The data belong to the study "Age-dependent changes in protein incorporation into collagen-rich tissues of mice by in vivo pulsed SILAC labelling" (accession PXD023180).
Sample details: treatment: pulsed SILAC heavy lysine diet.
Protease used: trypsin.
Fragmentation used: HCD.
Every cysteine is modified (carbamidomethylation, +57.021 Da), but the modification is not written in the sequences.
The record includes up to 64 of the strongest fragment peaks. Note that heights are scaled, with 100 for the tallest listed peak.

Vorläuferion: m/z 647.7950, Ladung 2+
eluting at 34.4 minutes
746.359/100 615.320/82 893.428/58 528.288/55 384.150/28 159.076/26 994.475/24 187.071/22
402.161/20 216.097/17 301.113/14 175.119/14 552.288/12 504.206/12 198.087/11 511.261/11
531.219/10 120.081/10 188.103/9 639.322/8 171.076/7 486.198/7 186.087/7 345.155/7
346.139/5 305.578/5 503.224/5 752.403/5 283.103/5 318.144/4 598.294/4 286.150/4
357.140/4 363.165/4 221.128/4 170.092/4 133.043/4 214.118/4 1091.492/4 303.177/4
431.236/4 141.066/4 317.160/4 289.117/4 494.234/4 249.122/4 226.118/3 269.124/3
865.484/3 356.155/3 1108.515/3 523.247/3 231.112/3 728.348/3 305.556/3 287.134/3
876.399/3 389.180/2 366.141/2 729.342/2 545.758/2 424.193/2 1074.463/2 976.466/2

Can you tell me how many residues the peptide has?
Number of residues: 11.

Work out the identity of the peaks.
120.081,imm. F
159.076,a2+
175.119,y1+
186.087,internal-AN
187.071,b2+
188.103,internal-NT-CO
198.087,internal-NT-H2O
216.097,internal-NT
221.128,internal-TF-CO
226.118,internal-PQ
231.112,internal-TF-H2O
249.122,internal-TF
269.124,internal-ANT-H2O
283.103,b3-H2O+
286.150,y2-NH3+
287.134,internal-ANT
301.113,b3+
303.177,y2+
345.155,internal-NTF-H2O
363.165,internal-NTF
384.150,b4-H2O+
402.161,b4+
431.236,y3+
511.261,y4-NH3+
528.288,y4+
531.219,b5-H2O+
545.758,y9-H2O++
598.294,y5-NH3+
615.320,y5+
728.348,y6-H2O+
746.359,y6+
876.399,y7-NH3+
893.428,y7+
976.466,y8-H2O+
994.475,y8+
1091.492,y9-NH3+
1108.515,y9+

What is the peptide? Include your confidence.
N(+0.98)ANTFMSPQQR (confident, 99%)

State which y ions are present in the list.
y1, y2, y3, y4, y5, y6, y7, y8 and y9.

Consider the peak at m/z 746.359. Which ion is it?
That peak, m/z 746.359, is y6+: the last 6 residues (MSPQQR), charge 1+.

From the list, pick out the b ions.
b2, b3 and b4.